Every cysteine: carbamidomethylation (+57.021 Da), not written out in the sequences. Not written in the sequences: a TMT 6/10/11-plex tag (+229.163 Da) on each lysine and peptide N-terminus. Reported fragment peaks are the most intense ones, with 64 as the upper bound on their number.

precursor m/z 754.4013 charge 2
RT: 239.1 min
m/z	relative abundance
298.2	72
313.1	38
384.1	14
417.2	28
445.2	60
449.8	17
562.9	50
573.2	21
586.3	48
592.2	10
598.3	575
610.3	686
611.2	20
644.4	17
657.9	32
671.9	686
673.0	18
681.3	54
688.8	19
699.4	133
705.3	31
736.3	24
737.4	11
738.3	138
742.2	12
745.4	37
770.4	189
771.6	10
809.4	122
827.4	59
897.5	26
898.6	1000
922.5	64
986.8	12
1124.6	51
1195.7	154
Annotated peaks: b7+ = 898.6 | y5+ = 610.3 | b5+ = 770.4 | b10+ = 1195.7 | y7+ = 738.3 | b4+ = 699.4 | y8+ = 809.4 | y9+ = 922.5 | a2+ = 445.2 | b6+ = 827.4 | y6+ = 681.3 | b9+ = 1124.6 | b3+ = 586.3 | y2+ = 313.1 | parent-H2O++ = 745.4 | y5+ M+1 = 611.2 | y3+ = 384.1 | y5-H2O+ = 592.2 | b5+ M+1 = 771.6
First choice: DQILAGAPEAFF
ID confidence: near certain, 99%
Modifications: only the fixed ones; Chemical formula: C68[13C]4H107N14[15N]O20; Theoretical neutral mass: 1506.7921 Da; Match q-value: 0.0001; Source protein: Mannose-1-phosphate guanylyltransferase regulatory subunit alpha (Gmppa, Q5XIC1); Residues: 100-111; Organism: Rattus norvegicus; Measured neutral mass: 1506.788 Da; Residues whose order the peaks leave open: D1-I3, P8-E9

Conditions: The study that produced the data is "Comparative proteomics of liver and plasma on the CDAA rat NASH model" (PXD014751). The sample under study is from Rattus norvegicus. Conditions of this sample: strain: Han Wistar (RjHan:WI); time: 12 weeks on diet; diet: CDAA and CSAA animals mixed in one TMT plex. The peptides result from digestion with trypsin. Recorded with CID fragmentation (instrument: Orbitrap Fusion Lumos). Expect fragment mass errors of up to 0.5 m/z.